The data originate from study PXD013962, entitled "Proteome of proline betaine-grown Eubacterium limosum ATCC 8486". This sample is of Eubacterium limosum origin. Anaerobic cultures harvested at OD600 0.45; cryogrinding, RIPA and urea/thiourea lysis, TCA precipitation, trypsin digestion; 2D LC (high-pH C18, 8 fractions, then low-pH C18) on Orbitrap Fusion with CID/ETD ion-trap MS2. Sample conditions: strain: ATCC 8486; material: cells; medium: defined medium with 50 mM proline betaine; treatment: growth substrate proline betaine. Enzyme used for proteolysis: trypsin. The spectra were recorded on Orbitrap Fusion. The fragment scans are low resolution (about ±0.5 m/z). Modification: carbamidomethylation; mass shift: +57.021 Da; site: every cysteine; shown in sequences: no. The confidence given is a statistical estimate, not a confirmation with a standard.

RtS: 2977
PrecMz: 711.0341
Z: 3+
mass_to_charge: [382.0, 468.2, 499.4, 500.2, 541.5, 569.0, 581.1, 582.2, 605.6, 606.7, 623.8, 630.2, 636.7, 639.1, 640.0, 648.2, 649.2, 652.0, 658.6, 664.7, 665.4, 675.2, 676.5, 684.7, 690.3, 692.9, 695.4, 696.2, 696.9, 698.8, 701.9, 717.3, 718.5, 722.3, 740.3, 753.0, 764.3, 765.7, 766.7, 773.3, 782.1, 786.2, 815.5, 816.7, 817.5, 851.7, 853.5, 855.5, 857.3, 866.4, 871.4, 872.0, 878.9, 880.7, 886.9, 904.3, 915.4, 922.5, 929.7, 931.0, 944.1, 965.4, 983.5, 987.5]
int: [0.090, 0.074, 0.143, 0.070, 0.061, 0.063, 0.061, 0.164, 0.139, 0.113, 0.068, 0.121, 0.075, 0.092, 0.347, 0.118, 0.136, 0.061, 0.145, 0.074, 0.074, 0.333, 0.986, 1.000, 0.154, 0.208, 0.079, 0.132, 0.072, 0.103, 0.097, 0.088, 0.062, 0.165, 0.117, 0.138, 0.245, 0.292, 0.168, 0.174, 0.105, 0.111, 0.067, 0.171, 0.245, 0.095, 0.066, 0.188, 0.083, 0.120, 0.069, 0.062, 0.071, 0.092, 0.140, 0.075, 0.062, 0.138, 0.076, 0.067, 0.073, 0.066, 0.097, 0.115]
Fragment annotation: 764.3 y6; 922.5 y8 +SA; 639.1 y11 2+ +PQE; 696.2 y12 2+ +D; 753.0 y13 2+ +L; 866.4 y15 2+ +VQ; 499.4 b6; 740.3 b8 +QL; 855.5 b9 +D; 605.6 b12 2+ +PQE; 684.7 b14 2+ +SA; 815.5 b16 2+ +DF; 872.0 b17 2+ +L; 640.0 b13-H2O 2+; 675.2 b14-H2O 2+; 649.2 y5 or b13 2+
Proposed sequence: AAGTVVQLDPQESADFLLEK, probability 90%
Chemical formula: C94H151N23O33; Monoisotopic mass: 2130.0845 Da; Precursor error: -1.9 ppm; Backbone bonds with an ion: 9 of 19; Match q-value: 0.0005; Protein: Electron transfer flavoprotein small subunit (B2M23_01175, A0AAC9W1U6); Taxon: Eubacterium limosum; Order taken from the database: A1-V5, P10-E12, S13-A14, D15-F16, L18-K20